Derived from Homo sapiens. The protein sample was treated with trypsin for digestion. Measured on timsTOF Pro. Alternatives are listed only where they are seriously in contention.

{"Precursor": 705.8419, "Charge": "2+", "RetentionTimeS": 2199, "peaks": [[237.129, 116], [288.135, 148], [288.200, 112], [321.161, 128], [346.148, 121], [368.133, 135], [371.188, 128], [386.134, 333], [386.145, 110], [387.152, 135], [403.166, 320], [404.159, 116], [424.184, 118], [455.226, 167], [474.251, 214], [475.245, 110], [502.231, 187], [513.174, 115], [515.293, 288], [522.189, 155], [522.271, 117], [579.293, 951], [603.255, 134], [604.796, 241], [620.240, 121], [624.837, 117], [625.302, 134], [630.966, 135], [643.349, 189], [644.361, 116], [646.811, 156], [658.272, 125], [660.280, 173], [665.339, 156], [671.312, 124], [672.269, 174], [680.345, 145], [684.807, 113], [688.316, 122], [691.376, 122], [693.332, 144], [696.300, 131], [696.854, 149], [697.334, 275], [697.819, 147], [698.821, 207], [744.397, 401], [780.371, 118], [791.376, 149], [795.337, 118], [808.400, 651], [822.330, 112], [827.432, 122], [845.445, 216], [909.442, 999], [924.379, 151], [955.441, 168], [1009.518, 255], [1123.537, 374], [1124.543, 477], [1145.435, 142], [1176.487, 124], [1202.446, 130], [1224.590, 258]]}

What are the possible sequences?
WTDVTTQGSM(ox)IR
How sure: confident

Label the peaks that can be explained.
mz,ion
288.200,y(2) +IR
522.271,y(4) +SM(ox)
579.293,y(5) +G
808.400,y(7) +TQ
909.442,y(8) +T
455.226,y(8)^2
1123.537,y(10) +DV
1224.590,y(11) +T
288.135,b(2) +WT
403.166,b(3) +D
502.231,b(4) +V
515.293,y(5)-64
643.349,y(6)-64
744.397,y(7)-64
791.376,y(7)-17
845.445,y(8)-64
697.334,prec-17^2
1124.543,y(10) M+1

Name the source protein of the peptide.
Prolow-density lipoprotein receptor-related protein 1 (LRP1, Q07954), residues 3073 to 3084.

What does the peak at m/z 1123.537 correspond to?
m/z 1123.537 is labelled y(10), which refers to the last 10 residues (DVTTQGSMIR), charge 1+.

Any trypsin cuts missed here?
Missed sites: 0.

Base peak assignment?
m/z 909.442 is identified as y(8), representing the last 8 residues (TTQGSMIR), charge 1+.